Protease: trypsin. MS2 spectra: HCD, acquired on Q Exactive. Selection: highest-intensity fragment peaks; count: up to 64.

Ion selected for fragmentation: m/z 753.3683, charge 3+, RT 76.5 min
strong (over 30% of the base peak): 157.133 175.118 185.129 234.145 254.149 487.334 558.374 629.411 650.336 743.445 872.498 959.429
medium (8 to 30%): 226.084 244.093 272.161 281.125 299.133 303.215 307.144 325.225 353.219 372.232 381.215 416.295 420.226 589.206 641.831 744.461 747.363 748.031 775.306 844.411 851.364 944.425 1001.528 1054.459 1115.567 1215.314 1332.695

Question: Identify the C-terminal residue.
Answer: Arginine (R).

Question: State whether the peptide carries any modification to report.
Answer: No modifications to list.

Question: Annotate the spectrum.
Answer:
y1 +R: 175.118
y2 +K: 303.215
y3 +I: 416.295
y4 +A: 487.334
y5 +A: 558.374
y6 +A: 629.411
y7 +N: 743.445
y7^2: 372.232
y8 +E: 872.498
y9 +E: 1001.528
y10 +N: 1115.567
y12^2 +PS: 650.336
y17^2: 944.425
b2 +LA: 185.129
b3 +S: 272.161
b8: 844.411
b9 +D: 959.429
y12-17^2: 641.831
b3-18: 254.149
b4-18: 353.219
a2: 157.133
parent-18^3: 747.363
internal NE-18: 226.084
internal NE: 244.093
internal PSN-18: 281.125
internal PSN: 299.133

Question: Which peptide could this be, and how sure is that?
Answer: {"LASVKDDDDPSNEENAAAIKR": "secure"}